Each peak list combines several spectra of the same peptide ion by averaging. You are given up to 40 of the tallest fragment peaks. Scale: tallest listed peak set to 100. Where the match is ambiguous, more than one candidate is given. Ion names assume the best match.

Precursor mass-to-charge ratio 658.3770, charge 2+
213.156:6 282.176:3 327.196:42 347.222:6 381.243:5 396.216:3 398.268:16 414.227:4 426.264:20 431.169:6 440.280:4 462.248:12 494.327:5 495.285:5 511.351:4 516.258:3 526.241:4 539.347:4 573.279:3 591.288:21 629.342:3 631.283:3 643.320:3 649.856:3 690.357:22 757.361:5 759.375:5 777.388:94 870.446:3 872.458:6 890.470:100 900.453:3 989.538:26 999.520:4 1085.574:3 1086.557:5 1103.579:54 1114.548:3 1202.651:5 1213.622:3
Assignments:
mz,ion
347.222,y3 +LSK
462.248,y4 +D
591.288,y5 +E
690.357,y6 +V
777.388,y7 +S
890.470,y8 +L
989.538,y9 +V
1103.579,y10 +N
1202.651,y11 +V
213.156,b2 +LV
327.196,b3 +N
426.264,b4 +V
539.347,b5 +L
573.279,y5-H2O
759.375,y7-H2O
872.458,y8-H2O
1085.574,y10-H2O
1086.557,y10-NH3
398.268,a4
511.351,a5
649.856,precursor-NH3^2
414.227,NVLS internal
431.169,SVED internal
Peptide call: LVNVLSVEDLSK
Reliability: high
Alternatives: none in contention
Bond coverage: 9 of 11

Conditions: The sample analysed here came from Zea mays. Ion dissociation was performed by CID.